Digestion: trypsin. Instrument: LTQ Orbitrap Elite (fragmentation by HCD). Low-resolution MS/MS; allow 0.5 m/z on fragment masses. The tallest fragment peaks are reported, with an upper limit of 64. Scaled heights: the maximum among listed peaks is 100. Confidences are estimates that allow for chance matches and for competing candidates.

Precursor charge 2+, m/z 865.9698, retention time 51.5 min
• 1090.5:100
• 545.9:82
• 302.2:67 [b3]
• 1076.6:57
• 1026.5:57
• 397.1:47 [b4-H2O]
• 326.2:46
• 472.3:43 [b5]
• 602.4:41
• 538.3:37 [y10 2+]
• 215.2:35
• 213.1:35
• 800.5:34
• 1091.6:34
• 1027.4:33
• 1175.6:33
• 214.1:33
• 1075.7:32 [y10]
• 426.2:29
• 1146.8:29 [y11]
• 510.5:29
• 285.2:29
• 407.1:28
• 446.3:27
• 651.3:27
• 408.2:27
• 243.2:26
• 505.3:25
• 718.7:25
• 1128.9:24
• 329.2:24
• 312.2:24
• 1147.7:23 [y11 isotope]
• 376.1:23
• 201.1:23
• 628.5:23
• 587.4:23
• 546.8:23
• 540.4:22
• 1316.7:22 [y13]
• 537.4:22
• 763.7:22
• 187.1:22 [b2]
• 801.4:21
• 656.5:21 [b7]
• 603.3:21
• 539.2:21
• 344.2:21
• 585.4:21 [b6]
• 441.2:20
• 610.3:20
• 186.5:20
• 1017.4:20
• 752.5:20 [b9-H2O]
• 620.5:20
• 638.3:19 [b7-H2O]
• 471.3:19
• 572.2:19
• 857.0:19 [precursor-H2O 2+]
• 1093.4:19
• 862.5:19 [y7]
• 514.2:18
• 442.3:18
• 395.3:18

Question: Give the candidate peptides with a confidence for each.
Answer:
* DADIGIAGGVNEVLLFK, 99%

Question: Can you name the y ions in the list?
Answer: y7, y10, y11 and y13.